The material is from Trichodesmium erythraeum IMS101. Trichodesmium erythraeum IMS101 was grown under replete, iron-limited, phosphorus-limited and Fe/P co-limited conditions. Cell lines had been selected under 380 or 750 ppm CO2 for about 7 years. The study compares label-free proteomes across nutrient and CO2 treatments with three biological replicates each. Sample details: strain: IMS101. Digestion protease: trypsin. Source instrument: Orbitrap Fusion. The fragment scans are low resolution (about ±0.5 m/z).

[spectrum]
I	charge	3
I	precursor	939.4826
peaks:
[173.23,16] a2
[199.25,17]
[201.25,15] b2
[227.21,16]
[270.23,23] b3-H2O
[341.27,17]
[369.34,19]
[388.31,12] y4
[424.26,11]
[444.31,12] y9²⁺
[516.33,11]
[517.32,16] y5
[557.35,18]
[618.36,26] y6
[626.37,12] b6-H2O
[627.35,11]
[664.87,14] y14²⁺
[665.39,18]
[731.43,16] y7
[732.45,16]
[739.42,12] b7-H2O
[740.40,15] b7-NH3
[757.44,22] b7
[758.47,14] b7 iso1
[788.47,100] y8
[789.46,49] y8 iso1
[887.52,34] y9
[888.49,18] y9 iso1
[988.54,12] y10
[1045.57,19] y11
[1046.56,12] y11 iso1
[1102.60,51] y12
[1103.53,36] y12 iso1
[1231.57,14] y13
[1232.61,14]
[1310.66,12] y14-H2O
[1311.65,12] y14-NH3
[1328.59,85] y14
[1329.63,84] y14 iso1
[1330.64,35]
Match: SISLENIPTAVFSEPEGGTVGLTEAAAR
Probability correct: 90%
PTMs: none; Elemental formula: C122H198N32O44; Calculated monoisotopic mass: 2815.4240 Da; Matched intensity: 79%; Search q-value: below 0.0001; Protein: Glutathione reductase (Tery_4747, Q10VM1); Measured neutral mass: 2815.426 Da; Order not shown by the fragments: S1-I2, S3-I7, P8-E14, A25-R28